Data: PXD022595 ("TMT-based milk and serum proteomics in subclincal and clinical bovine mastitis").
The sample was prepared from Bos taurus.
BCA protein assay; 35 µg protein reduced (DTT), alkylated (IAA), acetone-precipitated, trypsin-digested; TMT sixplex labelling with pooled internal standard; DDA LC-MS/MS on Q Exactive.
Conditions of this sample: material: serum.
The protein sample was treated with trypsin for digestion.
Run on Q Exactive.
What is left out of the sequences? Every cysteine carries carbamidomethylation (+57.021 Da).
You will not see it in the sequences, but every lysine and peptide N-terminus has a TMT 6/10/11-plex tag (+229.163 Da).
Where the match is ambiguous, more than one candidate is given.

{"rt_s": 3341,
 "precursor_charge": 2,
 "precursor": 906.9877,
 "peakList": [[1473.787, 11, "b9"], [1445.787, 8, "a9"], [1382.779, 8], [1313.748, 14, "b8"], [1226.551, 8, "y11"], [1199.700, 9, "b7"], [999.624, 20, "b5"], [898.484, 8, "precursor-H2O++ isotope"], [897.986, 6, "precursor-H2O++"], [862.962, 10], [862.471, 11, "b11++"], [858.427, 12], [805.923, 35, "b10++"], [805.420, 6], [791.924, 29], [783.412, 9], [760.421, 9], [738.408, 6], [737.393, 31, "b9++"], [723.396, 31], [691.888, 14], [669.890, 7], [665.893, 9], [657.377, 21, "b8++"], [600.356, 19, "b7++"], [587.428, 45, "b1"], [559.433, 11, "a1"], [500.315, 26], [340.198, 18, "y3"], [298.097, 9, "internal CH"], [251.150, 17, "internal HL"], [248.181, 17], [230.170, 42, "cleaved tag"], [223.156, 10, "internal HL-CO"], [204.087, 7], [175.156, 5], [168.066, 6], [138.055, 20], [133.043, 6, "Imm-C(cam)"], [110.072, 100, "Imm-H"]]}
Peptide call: KPVTDAENCHLA
Estimated confidence: firm
Elemental formula: C72[13C]8H131N19[15N]2O24S; Calculated monoisotopic mass: 1811.9606 Da; Precursor error: +0.2 ppm; Intensity explained: 67%; Protein: Serotransferrin (TF, Q29443); Organism: Bos taurus; Cleavage: one end was not made by the enzyme